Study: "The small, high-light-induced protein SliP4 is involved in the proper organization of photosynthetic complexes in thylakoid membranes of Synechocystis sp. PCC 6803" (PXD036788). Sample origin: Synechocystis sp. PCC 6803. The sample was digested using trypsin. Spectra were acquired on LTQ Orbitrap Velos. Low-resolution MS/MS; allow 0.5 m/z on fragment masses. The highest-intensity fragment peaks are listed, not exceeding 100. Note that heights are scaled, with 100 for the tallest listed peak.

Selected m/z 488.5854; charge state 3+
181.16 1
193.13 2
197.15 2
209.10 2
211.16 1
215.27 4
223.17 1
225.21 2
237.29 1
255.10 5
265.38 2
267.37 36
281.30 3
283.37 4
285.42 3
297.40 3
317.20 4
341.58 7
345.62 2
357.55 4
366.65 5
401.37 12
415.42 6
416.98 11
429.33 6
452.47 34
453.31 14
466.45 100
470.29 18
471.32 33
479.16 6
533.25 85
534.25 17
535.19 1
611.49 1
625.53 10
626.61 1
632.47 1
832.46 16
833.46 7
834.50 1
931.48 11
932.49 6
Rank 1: DVLHGFYVPNFR (confidence 0.90)
Modified residues: none
Formula: C70H98N18O17
Mass error: -0.9 ppm
Share of listed intensity explained: 68%
Bonds covered: 4 of 11
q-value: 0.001
From protein: Cytochrome c oxidase subunit 2 (ctaC, P74044)
Location: 195-206
Species: Synechocystis sp.
Labelled peaks: 215.27 b2 | 267.37 y4++ | 416.98 b7++ | 466.45 b8++ | 471.32 y7++ | 533.25 y4 | 534.25 y4 13C | 625.53 y10++ | 832.46 b7 | 833.46 b7 13C | 931.48 b8 | 932.49 b8 13C